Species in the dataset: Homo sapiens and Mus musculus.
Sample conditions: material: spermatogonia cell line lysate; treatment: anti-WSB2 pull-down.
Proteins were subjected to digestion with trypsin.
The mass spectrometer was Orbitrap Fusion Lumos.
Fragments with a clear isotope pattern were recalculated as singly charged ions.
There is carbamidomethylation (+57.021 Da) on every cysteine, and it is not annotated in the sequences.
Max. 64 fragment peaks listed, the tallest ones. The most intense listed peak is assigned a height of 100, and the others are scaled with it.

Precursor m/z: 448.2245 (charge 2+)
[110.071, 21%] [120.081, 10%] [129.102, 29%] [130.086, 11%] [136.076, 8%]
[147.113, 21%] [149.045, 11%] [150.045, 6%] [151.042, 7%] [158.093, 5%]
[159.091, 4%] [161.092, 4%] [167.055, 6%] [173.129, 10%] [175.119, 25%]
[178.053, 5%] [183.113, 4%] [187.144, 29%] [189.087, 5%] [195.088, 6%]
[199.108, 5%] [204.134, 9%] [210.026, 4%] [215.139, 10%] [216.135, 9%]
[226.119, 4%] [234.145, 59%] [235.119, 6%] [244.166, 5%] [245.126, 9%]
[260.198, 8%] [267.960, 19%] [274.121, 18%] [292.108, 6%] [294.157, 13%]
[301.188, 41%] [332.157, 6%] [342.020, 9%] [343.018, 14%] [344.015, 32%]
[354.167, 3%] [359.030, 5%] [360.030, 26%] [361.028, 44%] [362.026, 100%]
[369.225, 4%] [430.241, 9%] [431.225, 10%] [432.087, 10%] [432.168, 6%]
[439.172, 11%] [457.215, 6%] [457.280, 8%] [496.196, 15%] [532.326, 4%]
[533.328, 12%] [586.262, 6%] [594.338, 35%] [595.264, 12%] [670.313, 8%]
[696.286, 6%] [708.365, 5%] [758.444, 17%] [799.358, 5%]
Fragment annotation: {"147.113": "y1 +K", "204.134": "y2 +G", "301.188": "y3 +P", "457.280": "y5 +GV", "594.338": "y6 +H", "439.172": "b3 +N[Deamidated]WH", "496.196": "b4 +G", "595.264": "b5 +V", "129.102": "y1-H2O", "130.086": "y1-NH3", "274.121": "a2", "294.157": "int. HGV", "110.071": "Imm-H", "159.091": "Imm-W"}
Candidate peptides:
* N[Deamidated]WHGVPGK | firm
Chemical formula: C41H58N12O11
Theoretical neutral mass: 894.4348 Da
Share of listed intensity explained: 28%
Bond coverage: 6 of 7
Observed mass: 894.434 Da
Order taken from the database: N1-W2